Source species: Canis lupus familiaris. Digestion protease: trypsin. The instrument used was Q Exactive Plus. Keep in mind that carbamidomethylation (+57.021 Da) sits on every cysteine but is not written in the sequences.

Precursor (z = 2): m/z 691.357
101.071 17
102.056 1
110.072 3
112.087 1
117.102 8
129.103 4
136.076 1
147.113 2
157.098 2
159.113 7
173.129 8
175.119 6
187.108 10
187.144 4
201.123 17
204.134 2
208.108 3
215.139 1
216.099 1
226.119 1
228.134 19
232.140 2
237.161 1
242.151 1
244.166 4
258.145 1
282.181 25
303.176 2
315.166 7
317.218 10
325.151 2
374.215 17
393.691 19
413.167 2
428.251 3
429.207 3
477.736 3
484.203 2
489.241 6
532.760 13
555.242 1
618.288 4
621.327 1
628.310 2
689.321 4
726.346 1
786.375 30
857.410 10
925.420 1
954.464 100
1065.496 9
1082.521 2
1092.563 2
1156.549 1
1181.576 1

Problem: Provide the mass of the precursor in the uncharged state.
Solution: The calculation (m/z − 1.00728) × 2 returns 1380.699 Da.

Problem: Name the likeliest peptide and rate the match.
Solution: {"LSVQPAPAEDAAGR": "99%"}

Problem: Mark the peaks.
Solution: 101.071 (immonium Q), 102.056 (immonium E), 112.087 (immonium R-NH3), 159.113 (internal SV-CO), 173.129 (a2), 175.119 (y1), 187.108 (internal SV), 201.123 (b2), 226.119 (internal QP), 228.134 (internal VQ), 232.140 (y2), 282.181 (b3-H2O), 303.176 (y3), 315.166 (internal SVQ), 374.215 (y4), 393.691 (y8²⁺), 413.167 (internal PAED), 428.251 (b4), 429.207 (y9²⁺), 477.736 (y10²⁺), 484.203 (internal PAEDA), 489.241 (y5), 532.760 (y11-H2O²⁺), 555.242 (internal PAEDAA), 618.288 (y6), 689.321 (y7), 786.375 (y8), 857.410 (y9), 954.464 (y10), 1065.496 (y11-NH3), 1082.521 (y11)